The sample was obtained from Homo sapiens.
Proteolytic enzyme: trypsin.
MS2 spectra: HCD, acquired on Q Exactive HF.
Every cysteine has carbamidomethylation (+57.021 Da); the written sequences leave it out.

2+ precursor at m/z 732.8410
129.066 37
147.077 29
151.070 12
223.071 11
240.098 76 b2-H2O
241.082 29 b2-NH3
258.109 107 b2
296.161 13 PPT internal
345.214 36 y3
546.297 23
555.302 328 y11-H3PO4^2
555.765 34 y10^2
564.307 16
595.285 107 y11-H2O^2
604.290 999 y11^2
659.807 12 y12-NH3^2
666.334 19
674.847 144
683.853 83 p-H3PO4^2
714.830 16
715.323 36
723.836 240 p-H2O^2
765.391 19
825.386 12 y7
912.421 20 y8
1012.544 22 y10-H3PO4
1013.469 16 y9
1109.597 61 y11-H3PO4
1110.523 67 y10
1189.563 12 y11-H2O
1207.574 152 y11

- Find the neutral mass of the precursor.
  Taking the proton mass 1.00728 off the m/z and then multiplying by 2 gives 1463.667 Da.

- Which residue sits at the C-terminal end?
  Lysine, written K.

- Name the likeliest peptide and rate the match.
  * EQPPTSGKQS[Phospho]PTK, probability 95%

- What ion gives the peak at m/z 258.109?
  At m/z 258.109 the ion is b2, which denotes the first 2 residues (EQ), charge 1+.